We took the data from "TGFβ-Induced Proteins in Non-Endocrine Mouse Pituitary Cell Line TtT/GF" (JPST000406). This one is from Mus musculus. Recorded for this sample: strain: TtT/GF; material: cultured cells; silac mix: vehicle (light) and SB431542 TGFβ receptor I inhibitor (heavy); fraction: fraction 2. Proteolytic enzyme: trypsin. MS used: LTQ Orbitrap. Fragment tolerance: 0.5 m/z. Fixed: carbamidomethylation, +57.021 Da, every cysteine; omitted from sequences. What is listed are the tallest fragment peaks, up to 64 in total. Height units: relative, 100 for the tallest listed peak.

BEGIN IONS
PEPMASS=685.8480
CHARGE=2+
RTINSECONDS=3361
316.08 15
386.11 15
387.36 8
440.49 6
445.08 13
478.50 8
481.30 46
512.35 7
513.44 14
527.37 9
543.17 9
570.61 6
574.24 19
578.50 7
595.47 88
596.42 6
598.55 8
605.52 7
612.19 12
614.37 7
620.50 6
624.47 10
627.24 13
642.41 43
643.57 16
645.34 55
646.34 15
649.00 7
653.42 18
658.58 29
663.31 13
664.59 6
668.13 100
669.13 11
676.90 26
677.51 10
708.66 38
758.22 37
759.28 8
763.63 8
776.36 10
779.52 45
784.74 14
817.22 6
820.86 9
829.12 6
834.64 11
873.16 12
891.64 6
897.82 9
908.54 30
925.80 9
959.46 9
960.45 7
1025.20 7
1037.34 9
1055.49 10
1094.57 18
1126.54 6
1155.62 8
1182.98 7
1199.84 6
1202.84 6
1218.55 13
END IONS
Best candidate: EFGEEALNSLQK[Label:13C(6)], 99%
PTMs: a heavy SILAC label on K12
Formula: C53[13C]6H93N15O22
Calculated monoisotopic mass: 1369.6821 Da
Error: -0.5 ppm
Bonds covered: 7 of 11
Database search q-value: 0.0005
Order taken from the database: E1-F2, G3-E4, S9-Q11
Peak annotations:
| m/z | ion |
|---|---|
| 595.47 | y5 |
| 645.34 | b6-18 |
| 481.30 | y4 |
| 779.52 | y7 |
| 708.66 | y6 |
| 908.54 | y8 |
| 676.90 | parent-18(2+) |
| 574.24 | b5-18 |
| 1094.57 | y10 |
| 646.34 | b6-18 M+1 |
| 316.08 | b3-18 |
| 663.31 | b6 |
| 1218.55 | b11 |
| 776.36 | b7 |
| 959.46 | b9-18 |
| 578.50 | y5-17 |
| 891.64 | y8-17 |
| 596.42 | y5 M+1 |